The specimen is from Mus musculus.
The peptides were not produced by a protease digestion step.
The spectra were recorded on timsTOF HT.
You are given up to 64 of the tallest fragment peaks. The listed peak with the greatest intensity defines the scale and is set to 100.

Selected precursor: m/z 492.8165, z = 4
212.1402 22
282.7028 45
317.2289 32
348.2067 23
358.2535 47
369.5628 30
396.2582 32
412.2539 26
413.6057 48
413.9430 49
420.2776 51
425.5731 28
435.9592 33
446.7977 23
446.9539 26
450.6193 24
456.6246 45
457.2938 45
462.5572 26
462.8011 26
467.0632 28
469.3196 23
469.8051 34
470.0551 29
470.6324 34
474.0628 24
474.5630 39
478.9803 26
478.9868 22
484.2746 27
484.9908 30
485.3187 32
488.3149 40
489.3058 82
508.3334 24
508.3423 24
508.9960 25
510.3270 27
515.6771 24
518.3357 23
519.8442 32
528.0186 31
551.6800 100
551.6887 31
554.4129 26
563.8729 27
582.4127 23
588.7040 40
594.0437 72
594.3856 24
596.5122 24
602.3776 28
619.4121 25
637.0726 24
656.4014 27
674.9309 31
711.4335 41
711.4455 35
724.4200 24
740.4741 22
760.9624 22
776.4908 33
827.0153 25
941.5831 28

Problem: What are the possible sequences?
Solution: RIAKLEKAKAKELATKLG (prob. 0.99)

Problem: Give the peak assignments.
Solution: {"489.3058": "y5+", "594.0437": "b16+++", "420.2776": "b7++", "282.7028": "b5-H2O++", "488.3149": "precursor-H2O++++", "711.4455": "b6+", "519.8442": "b9++", "674.9309": "b12-H2O++", "602.3776": "y6+", "554.4129": "a5+", "619.4121": "b11++", "582.4127": "b5+", "469.3196": "b4+", "446.7977": "b8-H2O++", "740.4741": "b13++"}